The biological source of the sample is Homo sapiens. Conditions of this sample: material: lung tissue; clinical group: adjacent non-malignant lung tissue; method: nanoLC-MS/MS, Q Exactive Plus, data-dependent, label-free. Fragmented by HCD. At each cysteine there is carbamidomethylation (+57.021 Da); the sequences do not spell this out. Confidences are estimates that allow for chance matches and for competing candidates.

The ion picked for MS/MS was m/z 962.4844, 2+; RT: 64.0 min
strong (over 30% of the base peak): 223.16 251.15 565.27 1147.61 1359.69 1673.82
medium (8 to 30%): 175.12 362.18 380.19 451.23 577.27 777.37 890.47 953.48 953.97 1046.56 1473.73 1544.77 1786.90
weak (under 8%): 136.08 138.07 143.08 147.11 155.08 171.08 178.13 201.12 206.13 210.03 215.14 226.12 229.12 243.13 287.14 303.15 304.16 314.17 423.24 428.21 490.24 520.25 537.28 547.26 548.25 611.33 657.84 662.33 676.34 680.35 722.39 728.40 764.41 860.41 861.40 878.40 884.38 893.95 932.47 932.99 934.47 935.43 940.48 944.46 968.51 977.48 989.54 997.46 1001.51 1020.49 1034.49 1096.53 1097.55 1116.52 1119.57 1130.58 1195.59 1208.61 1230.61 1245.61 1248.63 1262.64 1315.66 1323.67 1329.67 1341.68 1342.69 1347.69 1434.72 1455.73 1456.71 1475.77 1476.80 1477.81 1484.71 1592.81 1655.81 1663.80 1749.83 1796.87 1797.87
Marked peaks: [(175.12, "y1+"), (304.16, "y2+"), (490.24, "y3+"), (577.27, "y4+"), (676.34, "y5+"), (890.47, "y7+"), (989.54, "y8+"), (1046.56, "y9+"), (1147.61, "y10+"), (1262.64, "y11+"), (1359.69, "y12+"), (680.35, "y12++"), (1473.73, "y13+"), (1544.77, "y14+"), (1673.82, "y15+"), (1786.90, "y16+"), (893.95, "y16++"), (251.15, "b2+"), (380.19, "b3+"), (451.23, "b4+"), (565.27, "b5+"), (662.33, "b6+"), (878.40, "b8+"), (935.43, "b9+"), (1034.49, "b10+"), (1248.63, "b12+"), (1347.69, "b13+"), (1434.72, "b14+"), (1749.83, "b16+"), (287.14, "y2-NH3+"), (1130.58, "y10-NH3+"), (1245.61, "y11-NH3+"), (1341.68, "y12-H2O+"), (1455.73, "y13-H2O+"), (1456.71, "y13-NH3+"), (1655.81, "y15-H2O+"), (362.18, "b3-H2O+"), (547.26, "b5-H2O+"), (548.25, "b5-NH3+"), (1230.61, "b12-H2O+"), (223.16, "a2+"), (423.24, "a4+"), (537.28, "a5+"), (953.48, "p-H2O++"), (953.97, "p-NH3++"), (201.12, "internal TV"), (215.14, "internal LT"), (243.13, "internal LE"), (314.17, "internal LEA"), (428.21, "internal LEAN"), (1342.69, "y12-H2O+ 13C")]
Sequence: HLEANPDTGVLTVSWER
Assignment confidence: 0.99
Mods: none; Molecular formula: C84H130N24O28; Bond coverage: 15 of 16; Organism: Homo sapiens; Observed mass: 1922.954 Da; Order taken from the database: L11-T12